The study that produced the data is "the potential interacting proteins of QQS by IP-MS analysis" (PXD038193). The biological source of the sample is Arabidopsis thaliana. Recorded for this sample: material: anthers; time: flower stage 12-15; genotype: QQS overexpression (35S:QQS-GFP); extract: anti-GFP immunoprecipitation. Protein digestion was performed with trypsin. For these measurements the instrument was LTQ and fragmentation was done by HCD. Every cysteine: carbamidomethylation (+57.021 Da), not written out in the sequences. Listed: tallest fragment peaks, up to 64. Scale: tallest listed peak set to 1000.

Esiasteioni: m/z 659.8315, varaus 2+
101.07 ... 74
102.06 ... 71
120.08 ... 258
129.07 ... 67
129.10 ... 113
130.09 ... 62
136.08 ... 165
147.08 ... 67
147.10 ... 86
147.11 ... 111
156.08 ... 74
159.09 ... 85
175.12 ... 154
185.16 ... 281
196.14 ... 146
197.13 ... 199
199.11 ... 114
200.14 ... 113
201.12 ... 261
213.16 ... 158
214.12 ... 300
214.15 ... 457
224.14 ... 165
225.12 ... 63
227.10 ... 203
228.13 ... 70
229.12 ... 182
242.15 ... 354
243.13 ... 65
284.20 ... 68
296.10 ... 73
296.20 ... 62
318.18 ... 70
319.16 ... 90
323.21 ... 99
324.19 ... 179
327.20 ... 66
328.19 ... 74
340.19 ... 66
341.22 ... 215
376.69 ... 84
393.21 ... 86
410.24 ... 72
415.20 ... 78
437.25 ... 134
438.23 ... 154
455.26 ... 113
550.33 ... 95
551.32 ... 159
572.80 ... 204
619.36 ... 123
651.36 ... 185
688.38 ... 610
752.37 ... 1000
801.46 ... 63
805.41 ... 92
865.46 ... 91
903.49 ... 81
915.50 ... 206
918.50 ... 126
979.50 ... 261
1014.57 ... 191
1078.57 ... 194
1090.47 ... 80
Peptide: SSPELMELIGDK, probability 0.90
Elemental formula: C56H95N13O21S | Theoretical neutral mass: 1317.6486 Da | Matched intensity: 9% | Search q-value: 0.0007 | Observed mass: 1317.648 Da | Order taken from the database: P3-E4, M6-I9, G10-D11
Annotation: y(1) 147.11 | y(3) 319.16 | y(7) 805.41 | y(8) 918.50 | y(10) 2+ 572.80 | y(1)-H2O 129.10 | y(1)-NH3 130.09 | a(2) 147.08 | immonium E 102.06